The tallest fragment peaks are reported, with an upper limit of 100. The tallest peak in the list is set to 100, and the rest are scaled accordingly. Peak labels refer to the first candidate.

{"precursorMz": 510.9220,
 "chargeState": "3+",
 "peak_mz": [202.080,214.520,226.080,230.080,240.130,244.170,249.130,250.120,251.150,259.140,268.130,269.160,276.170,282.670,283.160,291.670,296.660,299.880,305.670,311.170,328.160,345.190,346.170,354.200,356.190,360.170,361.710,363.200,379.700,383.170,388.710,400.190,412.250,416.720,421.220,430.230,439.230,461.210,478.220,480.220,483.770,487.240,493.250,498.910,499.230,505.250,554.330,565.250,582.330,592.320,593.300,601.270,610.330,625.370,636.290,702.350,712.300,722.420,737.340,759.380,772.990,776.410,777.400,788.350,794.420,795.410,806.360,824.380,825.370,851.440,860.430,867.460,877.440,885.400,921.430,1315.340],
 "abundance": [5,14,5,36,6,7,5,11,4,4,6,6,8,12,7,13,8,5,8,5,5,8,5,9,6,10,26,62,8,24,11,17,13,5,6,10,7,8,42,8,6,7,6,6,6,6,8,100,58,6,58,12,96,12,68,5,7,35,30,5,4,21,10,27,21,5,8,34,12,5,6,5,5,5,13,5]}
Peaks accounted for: 226.080 b2-H2O, 249.130 b4++, 259.140 y2-NH3, 276.170 y2, 296.660 b5-H2O++, 305.670 b5++, 345.190 y3-H2O, 346.170 y3-NH3, 354.200 b6++, 360.170 y7-H2O++, 363.200 y3, 383.170 b3-NH3, 388.710 b7-H2O++, 400.190 b3, 439.230 b8-H2O++, 461.210 y9++, 478.220 y4, 480.220 b4-NH3, 505.250 parent-NH3+++, 565.250 y5, 592.320 b5-H2O, 593.300 b5-NH3, 610.330 b5, 636.290 y6, 737.340 y7, 776.410 b7-H2O, 777.400 b7-NH3, 794.420 b7, 806.360 y8-H2O, 824.380 y8, 877.440 b8-H2O, 921.430 y9
Assignment: QDRPLPSTASDSTR
Estimated confidence: firm
Could also be: none in contention
Modified residues: none
Theoretical neutral mass: 1529.7434 Da
Intensity explained: 61%
Bonds covered: 10 of 13
Observed mass: 1529.744 Da
Order not fixed by the main ion series: Q1-R3, T13-R14

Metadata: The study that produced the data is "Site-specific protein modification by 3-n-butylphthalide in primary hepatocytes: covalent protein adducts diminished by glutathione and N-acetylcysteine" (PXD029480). organism=Rattus norvegicus. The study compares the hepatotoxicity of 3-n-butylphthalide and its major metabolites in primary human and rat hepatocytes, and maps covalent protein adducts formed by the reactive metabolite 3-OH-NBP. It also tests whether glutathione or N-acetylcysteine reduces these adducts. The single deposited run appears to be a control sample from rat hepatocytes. For digestion, trypsin was used. The data come from Q Exactive HF-X.